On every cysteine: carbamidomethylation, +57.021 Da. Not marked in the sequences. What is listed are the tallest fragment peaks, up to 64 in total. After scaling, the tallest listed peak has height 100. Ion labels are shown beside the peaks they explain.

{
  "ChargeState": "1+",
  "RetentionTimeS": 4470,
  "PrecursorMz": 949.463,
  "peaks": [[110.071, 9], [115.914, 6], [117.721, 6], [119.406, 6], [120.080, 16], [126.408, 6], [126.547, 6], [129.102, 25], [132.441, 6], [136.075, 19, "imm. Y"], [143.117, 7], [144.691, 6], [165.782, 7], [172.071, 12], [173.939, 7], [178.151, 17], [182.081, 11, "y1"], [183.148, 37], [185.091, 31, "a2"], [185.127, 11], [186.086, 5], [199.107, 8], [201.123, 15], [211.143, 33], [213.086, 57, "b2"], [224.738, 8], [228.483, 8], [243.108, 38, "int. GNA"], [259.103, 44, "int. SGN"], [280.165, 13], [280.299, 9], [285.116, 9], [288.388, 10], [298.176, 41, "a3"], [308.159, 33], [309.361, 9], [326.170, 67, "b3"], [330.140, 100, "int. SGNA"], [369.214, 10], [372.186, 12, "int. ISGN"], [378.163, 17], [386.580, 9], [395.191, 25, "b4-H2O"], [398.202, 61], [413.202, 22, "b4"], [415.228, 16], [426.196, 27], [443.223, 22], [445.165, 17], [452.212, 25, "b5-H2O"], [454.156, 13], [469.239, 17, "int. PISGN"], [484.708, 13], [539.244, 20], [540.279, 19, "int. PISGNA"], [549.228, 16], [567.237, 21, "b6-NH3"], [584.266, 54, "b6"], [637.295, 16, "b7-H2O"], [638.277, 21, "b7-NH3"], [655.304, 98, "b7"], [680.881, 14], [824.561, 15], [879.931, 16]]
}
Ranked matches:
- DPISGNALY, confident, 99%
Modifications: none | Chemical formula: C42H64N10O15 | Monoisotopic mass: 948.4553 Da | Intensity explained: 54% | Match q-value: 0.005 | Measured neutral mass: 948.456 Da

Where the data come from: Conditions of this sample: organism: Homo sapiens infected with Mycobacterium bovis BCG; strain: THP-1; material: macrophage-like cells (PMA-differentiated); treatment: infection with BCG-GFP; extract: HLA class I-bound peptides (W6/32 immunoprecipitation); fraction: pooled odd HPLC fractions. Digestion: none; peptides measured without protease treatment. These spectra were measured on Orbitrap Fusion Lumos.